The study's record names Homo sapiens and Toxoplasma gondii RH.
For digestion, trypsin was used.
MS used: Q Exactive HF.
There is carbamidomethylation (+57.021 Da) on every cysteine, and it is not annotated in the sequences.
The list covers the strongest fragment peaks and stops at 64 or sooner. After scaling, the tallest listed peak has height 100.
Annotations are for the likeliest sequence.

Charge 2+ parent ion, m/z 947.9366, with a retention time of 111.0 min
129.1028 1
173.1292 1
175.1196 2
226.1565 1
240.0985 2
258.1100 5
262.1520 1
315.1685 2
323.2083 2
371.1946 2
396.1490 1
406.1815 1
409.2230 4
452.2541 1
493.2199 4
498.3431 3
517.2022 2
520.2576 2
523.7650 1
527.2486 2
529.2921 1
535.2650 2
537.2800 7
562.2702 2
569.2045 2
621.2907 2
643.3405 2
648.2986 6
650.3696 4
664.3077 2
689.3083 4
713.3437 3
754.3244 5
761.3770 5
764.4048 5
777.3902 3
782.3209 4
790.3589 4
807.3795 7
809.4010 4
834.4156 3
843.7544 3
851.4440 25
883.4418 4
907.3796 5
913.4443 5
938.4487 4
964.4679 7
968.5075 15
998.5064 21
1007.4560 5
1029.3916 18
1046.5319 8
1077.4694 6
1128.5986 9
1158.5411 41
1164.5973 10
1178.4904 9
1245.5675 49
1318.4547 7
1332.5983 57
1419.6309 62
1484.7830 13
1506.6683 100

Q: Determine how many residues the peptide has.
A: 17 amino acid residues.

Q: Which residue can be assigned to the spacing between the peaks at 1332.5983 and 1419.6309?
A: The step is 87.0326; serine (S) has residue mass 87.0320 and matches it.

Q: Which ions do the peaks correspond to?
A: 175.1196: y1 | 262.1520: y2 | 409.2230: y3 | 537.2800: y4 | 650.3696: y5 | 764.4048: y6 | 851.4440: y7 | 998.5064: y8 | 1158.5411: y9 | 1245.5675: y10 | 1332.5983: y11 | 1419.6309: y12 | 1506.6683: y13 | 520.2576: y4-NH3 | 834.4156: y7-NH3 | 258.1100: b3-H2O | 371.1946: b4-H2O | 315.1685: int. SNL

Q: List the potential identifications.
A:
1. STSLSSSSCFSNLQFSR [almost certain, 99%]

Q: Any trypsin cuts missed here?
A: Zero missed sites.